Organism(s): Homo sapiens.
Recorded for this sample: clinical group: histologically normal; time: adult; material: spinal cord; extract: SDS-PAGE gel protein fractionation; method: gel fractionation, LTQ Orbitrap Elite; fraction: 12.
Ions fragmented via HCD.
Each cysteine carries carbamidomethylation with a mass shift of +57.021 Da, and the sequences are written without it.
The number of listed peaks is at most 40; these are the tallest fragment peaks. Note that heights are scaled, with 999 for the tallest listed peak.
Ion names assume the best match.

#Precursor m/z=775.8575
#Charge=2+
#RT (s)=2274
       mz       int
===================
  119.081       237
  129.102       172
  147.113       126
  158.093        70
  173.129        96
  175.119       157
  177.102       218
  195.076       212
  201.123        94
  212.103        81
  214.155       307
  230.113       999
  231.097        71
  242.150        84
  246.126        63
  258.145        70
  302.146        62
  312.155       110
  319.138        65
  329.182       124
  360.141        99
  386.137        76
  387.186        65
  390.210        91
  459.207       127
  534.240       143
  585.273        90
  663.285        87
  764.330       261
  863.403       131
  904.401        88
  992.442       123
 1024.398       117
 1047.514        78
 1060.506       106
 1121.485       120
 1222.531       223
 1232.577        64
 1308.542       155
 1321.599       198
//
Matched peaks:
147.11: y(1)
534.24: y(4)
663.29: y(5)
764.33: y(6)
863.40: y(7)
992.44: y(8)
1121.49: y(9)
1222.53: y(10)
1321.60: y(11)
230.11: b(2)
329.18: b(3)
129.10: y(1)-H2O
258.15: y(2)-H2O
387.19: y(3)-H2O
212.10: b(2)-H2O
312.16: b(3)-NH3
173.13: internal VT-CO
201.12: internal VT
231.10: internal TE
360.14: internal TEE
459.21: internal VTEE
Peptide call: TQVTEEVTEEEEK
Conf.: confident, 99%
PTMs: none; Elemental formula: C63H103N15O30; Mass error: +0.6 ppm; From protein: Neurofilament heavy polypeptide (NEFH, P12036); Observed mass: 1549.700 Da; Order not shown by the fragments: T1-Q2